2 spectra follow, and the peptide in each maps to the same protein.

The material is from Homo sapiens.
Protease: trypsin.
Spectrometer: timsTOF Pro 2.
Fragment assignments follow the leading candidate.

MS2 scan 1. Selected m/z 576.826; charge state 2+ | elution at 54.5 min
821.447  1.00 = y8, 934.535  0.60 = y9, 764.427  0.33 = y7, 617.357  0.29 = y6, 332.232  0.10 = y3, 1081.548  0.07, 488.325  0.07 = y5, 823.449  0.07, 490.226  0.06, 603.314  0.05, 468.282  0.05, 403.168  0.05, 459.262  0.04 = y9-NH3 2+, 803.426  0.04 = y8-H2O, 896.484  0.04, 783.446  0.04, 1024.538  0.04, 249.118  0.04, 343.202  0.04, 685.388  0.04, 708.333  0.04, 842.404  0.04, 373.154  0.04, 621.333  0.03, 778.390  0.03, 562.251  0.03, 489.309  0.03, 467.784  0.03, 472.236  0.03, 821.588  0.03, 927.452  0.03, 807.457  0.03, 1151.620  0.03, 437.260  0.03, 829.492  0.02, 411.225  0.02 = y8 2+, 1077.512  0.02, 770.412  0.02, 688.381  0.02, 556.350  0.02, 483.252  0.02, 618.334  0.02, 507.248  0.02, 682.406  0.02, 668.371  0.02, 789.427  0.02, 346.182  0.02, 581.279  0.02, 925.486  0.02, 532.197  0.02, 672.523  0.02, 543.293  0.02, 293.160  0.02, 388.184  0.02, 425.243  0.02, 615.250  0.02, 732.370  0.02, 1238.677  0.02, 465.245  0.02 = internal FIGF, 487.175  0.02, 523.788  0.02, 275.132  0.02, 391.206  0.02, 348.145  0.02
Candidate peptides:
#1 AFIGFEGVKGK: 99%

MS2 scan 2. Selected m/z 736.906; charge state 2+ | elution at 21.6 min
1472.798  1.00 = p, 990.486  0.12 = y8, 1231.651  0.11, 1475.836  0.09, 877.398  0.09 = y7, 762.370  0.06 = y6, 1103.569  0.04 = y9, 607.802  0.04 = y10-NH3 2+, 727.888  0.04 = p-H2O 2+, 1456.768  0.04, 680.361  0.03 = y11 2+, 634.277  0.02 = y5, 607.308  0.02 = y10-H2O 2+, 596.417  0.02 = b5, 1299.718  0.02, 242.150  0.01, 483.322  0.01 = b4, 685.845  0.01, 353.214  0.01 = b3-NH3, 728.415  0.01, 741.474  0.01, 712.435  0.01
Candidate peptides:
#1 LKQLIDKETNDR: 99%

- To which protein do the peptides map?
  Desmoplakin (DSP, P15924).